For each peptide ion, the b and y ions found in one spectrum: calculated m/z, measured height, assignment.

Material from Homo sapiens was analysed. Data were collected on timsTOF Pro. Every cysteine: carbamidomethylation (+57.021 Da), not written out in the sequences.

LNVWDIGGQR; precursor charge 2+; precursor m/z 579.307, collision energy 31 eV
228.1343: 7 "b2",
327.2027: 27 "b3",
360.1990: 50 "y3",
417.2205: 35 "y4",
513.2820: 35 "b4",
530.3045: 39 "y5",
645.3315: 67 "y6",
831.4108: 100 "y7",
930.4792: 35 "y8",
1044.5221: 16 "y9"

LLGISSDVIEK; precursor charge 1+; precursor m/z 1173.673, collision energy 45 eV
389.2395: 34 "y3",
397.2809: 48 "b4",
571.3450: 71 "b6",
603.3348: 46 "y5",
686.3719: 74 "b7",
690.3668: 80 "y6",
777.3989: 69 "y7",
785.4404: 43 "b8",
898.5244: 100 "b9",
947.5044: 63 "y9",
1027.5670: 83 "b10",
1060.5885: 37 "y10"

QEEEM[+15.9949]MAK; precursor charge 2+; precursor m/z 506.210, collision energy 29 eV
349.1904: 54 "y3",
496.2258: 75 "y4",
625.2684: 89 "y5",
663.2290: 63 "b5",
754.3110: 95 "y6",
883.3536: 100 "y7"

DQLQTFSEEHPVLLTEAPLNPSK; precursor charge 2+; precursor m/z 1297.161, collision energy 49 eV
331.1976: 97 "y3",
445.2405: 100 "y4",
485.2354: 77 "b4",
655.3774: 99 "y6",
956.5048: 74 "y9",
1215.5277: 69 "b10"

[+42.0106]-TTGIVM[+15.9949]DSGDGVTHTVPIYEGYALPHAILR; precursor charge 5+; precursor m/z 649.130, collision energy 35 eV
353.7216: 47 "y6++",
401.2871: 39 "y3",
472.3242: 31 "y4",
527.3138: 28 "y9++",
555.8246: 42 "y10++",
609.3831: 24 "y5",
661.3226: 42 "b6",
701.8775: 28 "y12++",
706.4359: 100 "y6",
806.9459: 27 "y14++",
819.5200: 14 "y7",
890.5571: 46 "y8",
1035.4299: 29 "b10",
1053.6204: 16 "y9",
1110.6418: 19 "y10",
1239.6844: 20 "y11",
1402.7478: 16 "y12"

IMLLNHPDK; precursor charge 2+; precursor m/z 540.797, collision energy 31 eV
245.1318: 55 "b2",
496.2514: 59 "y4",
610.2944: 55 "y5",
723.3784: 50 "y6",
836.4625: 100 "y7",
967.5030: 88 "y8"

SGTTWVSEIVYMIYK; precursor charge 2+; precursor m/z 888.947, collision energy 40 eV
423.2602: 44 "y3",
533.2354: 83 "b5",
554.3007: 52 "y4",
632.3038: 27 "b6",
717.3640: 100 "y5",
719.3359: 94 "b7",
816.4324: 36 "y6",
848.3785: 37 "b8",
929.5165: 43 "y7",
1058.5591: 15 "y8",
1060.5310: 30 "b10",
1145.5911: 70 "y9",
1223.5942: 39 "b11",
1244.6595: 57 "y10",
1430.7389: 40 "y11"

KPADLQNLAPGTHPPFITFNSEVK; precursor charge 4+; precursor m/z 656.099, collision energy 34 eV
246.1812: 40 "y2",
327.1845: 43 "b6++",
384.2060: 43 "b7++",
462.2558: 16 "y4",
525.3031: 37 "b5",
576.2988: 48 "y5",
639.8401: 100 "y11++",
653.3617: 23 "b6",
708.3695: 46 "y12++",
720.8834: 46 "b14++",
723.3672: 60 "y6",
767.4046: 72 "b7",
769.4097: 28 "b15++",
824.4149: 27 "y7",
835.9305: 39 "y15++",
871.4490: 23 "y16++",
880.4887: 29 "b8",
927.9911: 27 "y17++",
951.5258: 61 "b9",
1084.5674: 28 "y9",
1105.6000: 22 "b11",
1181.6201: 22 "y10",
1206.6477: 40 "b12",
1278.6729: 15 "y11"

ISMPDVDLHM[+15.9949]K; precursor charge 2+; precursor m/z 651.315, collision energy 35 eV
294.1482: 43 "y2",
431.2071: 60 "y3",
544.2912: 64 "y4",
659.3181: 58 "y5",
758.3865: 100 "y6",
873.4135: 36 "y7",
970.4662: 51 "y8",
1101.5067: 40 "y9",
1188.5387: 36 "y10"

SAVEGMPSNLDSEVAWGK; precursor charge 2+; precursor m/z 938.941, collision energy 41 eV
258.1448: 100 "b3",
387.1874: 34 "b4",
390.2136: 42 "y3",
444.2089: 39 "b5",
461.2507: 47 "y4",
575.2494: 54 "b6",
776.3937: 22 "y7",
891.4207: 26 "y8",
1004.5048: 30 "y9",
1302.6324: 48 "y12",
1490.6945: 12 "y14"

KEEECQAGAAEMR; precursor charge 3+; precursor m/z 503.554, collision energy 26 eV
289.1418: 25 "y5++",
306.1594: 59 "y2",
317.6525: 53 "y6++",
387.1874: 39 "b3",
417.2003: 34 "y8++",
435.2020: 36 "y3",
497.2157: 32 "y9++",
506.2391: 100 "y4",
516.2300: 39 "b4",
577.2762: 48 "y5",
634.2977: 94 "y6",
676.2607: 20 "b5",
705.3348: 59 "y7",
804.3193: 93 "b6",
833.3934: 25 "y8",
875.3564: 4 "b7",
932.3778: 18 "b8",
1003.4149: 32 "b9"

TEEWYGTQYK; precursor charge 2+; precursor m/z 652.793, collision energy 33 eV
360.1401: 23 "b3",
539.2824: 43 "y4",
546.2195: 44 "b4",
596.3038: 71 "y5",
709.2828: 29 "b5",
759.3672: 100 "y6",
945.4465: 36 "y7",
1074.4891: 29 "y8",
1203.5317: 24 "y9"